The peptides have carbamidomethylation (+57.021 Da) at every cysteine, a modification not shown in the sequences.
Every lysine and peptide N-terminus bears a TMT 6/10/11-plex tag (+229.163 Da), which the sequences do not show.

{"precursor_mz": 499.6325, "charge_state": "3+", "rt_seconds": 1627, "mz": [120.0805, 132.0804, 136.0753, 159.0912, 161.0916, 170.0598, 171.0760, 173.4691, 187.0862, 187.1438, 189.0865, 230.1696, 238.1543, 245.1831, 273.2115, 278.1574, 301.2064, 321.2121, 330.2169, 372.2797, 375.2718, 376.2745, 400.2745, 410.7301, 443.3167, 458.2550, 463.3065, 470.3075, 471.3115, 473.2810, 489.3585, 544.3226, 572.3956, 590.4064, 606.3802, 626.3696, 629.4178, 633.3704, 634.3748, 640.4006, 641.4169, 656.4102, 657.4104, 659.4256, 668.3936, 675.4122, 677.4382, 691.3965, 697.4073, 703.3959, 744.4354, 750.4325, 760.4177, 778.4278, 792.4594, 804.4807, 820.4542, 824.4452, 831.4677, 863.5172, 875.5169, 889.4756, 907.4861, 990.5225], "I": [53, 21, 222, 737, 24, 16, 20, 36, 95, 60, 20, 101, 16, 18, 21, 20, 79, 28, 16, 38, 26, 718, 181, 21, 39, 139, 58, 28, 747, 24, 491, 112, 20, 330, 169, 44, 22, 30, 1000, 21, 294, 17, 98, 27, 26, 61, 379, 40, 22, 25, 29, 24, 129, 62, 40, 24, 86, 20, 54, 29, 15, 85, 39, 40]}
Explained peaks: 634.3748 -> b4 | 471.3115 -> b3 | 159.0912 -> imm W | 376.2745 -> y1 | 489.3585 -> y2 | 677.4382 -> y4 | 590.4064 -> y3 | 136.0753 -> imm Y | 400.2745 -> b2 | 606.3802 -> a4 | 230.1696 -> whole tag | 820.4542 -> b5 | 889.4756 -> b6-H2O | 301.2064 -> b1 | 792.4594 -> a5 | 990.5225 -> b7-H2O | 907.4861 -> b6 | 443.3167 -> a3 | 372.2797 -> a2 | 863.5172 -> y5 | 659.4256 -> y4-H2O | 161.0916 -> int(ST-CO) | 273.2115 -> a1 | 572.3956 -> y3-H2O | 189.0865 -> int(ST) | 171.0760 -> int(ST-H2O) | 245.1831 -> y2²⁺ | 330.2169 -> y4-H2O²⁺
ID: AVAYWSTLK (99%)
Mods: only the fixed ones | Precursor mass error: -3.2 ppm | Intensity explained: 76% | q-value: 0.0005 | Protein: 3-isopropylmalate dehydratase (CTHT_0030240, G0S3Q4) | Species: Chaetomium thermophilum | Measured neutral mass: 1495.876 Da | Order not fixed by the main ion series: none

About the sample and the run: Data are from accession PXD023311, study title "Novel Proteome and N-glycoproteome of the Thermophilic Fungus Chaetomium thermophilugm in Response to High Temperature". The biological material was derived from Thermochaetoides thermophila. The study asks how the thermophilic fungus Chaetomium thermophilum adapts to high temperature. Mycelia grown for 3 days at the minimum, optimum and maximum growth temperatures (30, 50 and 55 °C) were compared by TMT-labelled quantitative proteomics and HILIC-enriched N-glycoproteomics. Sample details: strain: CGMCC 3.17990; material: mycelium; medium: CCM medium; time: 3 days growth; temperature: 30, 50 and 55 °C mixed in one TMT set; fraction: 12. Proteins were cut into peptides with trypsin. Peptides were fragmented with HCD and the spectra were recorded on Q Exactive Plus.